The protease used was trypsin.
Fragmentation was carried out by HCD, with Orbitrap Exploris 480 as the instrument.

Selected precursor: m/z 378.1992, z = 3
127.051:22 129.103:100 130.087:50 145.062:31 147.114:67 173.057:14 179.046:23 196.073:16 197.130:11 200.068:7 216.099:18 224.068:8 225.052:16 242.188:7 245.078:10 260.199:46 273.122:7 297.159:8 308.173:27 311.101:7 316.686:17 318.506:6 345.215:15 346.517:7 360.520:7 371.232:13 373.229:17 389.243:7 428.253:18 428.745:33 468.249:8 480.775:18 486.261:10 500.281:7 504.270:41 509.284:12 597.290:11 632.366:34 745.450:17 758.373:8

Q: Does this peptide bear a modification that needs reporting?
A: No modifications to list.

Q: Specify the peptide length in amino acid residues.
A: 10 residues long.

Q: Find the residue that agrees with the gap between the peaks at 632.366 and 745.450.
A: The gap comes to 113.084. The residue that fits is leucine or isoleucine (L/I), residue mass 113.084.

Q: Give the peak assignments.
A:
y1	147.114
y2	260.199
y3	389.243
y4	504.270
y5	632.366
y5++	316.686
y6	745.450
y6++	373.229
y8++	480.775
y9++	509.284
b2	173.057
y1-H2O	129.103
y1-NH3	130.087
y2-H2O	242.188
y3-H2O	371.232
y4-H2O	486.261
y5-NH3++	308.173
y7-H2O++	428.253
y7-NH3++	428.745
y9-H2O++	500.281
a2	145.062
int. SQ	216.099
int. DE	245.078
int. GSQ	273.122

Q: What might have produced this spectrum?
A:
1. DGSQIKDEIK (0.99)

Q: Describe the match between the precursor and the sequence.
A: Compared with the calculated m/z (378.1997), the error amounts to -1.2 ppm.

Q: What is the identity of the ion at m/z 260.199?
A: Ion y2 is the peak at m/z 260.199: the last 2 residues (IK), charge 1+.